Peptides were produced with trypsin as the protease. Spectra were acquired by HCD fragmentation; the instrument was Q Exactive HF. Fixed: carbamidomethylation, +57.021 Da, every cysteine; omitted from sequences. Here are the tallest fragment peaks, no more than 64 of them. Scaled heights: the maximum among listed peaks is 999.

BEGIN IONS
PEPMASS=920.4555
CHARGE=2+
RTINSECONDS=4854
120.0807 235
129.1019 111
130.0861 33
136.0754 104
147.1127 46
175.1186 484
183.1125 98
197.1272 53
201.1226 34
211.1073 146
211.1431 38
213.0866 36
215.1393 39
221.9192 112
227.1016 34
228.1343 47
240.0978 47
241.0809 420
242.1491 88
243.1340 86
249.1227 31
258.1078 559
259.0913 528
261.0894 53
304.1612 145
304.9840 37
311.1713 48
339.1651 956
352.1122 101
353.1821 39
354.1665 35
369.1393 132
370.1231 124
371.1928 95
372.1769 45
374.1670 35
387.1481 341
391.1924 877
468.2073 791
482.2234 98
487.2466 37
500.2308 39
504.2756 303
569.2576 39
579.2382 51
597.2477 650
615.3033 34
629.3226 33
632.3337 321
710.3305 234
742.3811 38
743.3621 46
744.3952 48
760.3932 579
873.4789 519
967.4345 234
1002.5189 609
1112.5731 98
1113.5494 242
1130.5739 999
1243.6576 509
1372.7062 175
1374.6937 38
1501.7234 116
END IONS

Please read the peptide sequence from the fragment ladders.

For precursor m/z 920.4555 and charge 2+: neutral mass 1838.896 Da.

y series, C-terminal residue first, counted from water plus a proton (19.018):
y1 175.1186: +156.1008 = R
y2 304.1612: +129.0426 = E
y3 391.1924: +87.0312 = S
y4 504.2756: +113.0832 = L/I
y5 632.3337: +128.0581 = Q
y6 760.3932: +128.0595 = Q
y7 873.4789: +113.0857 = L/I
y8 1002.5189: +129.0400 = E
y9 1130.5739: +128.0550 = Q
y10 1243.6576: +113.0837 = L/I
y11 1372.7062: +129.0486 = E
Last y -> MH+ (whole peptide): 467.20 = unidentified residues

Take a proton (1.007) as the start and read the b series from the N-terminus:
b 211.1073: +210.1000 = unidentified residues
b 339.1651: +128.0578 = Q
b 468.2073: +129.0422 = E
b 597.2477: +129.0404 = E
b 710.3305: +113.0828 = L/I
b 967.4345: +257.1040 = a gap consistent with A + W, or E + Q

From these steps alone: <gap 210.1000>QEELQELQQLSER. Any L could be I.

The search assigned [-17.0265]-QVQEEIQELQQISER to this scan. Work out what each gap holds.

Gap 210.1000 -> [-17.0265]-QV (210.100)
The peptide's calculated mass is 1838.901 Da.

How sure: 0.99
Peak labels:
- y(1), 175.12
- y(2), 304.16
- y(3), 391.19
- y(4), 504.28
- y(5), 632.33
- y(6), 760.39
- y(7), 873.48
- y(8), 1002.52
- y(9), 1130.57
- y(10), 1243.66
- y(11), 1372.71
- b(2), 211.11
- b(3), 339.17
- b(4), 468.21
- b(5), 597.25
- b(6), 710.33
- b(8), 967.43
- y(3)-NH3, 374.17
- y(4)-NH3, 487.25
- y(5)-NH3, 615.30
- y(6)-H2O, 742.38
- y(6)-NH3, 743.36
- y(9)-H2O, 1112.57
- y(9)-NH3, 1113.55
- b(5)-H2O, 579.24
- a(2), 183.11
- a(3), 311.17
- a(5), 569.26
- int. IS, 201.12
- int. EI-CO, 215.14
- int. VQ, 228.13
- int. QE-H2O, 240.10
- int. EE-H2O, 241.08
- int. IQ, 242.15
- int. EI, 243.13
- int. QE, 258.11
- int. EE, 259.09
- int. EIQ-H2O, 353.18
- int. EEI-H2O, 354.17
- int. QEE-H2O, 369.14
- int. EIQ, 371.19
- int. EEI, 372.18
- int. QEE, 387.15
- int. QEEI, 500.23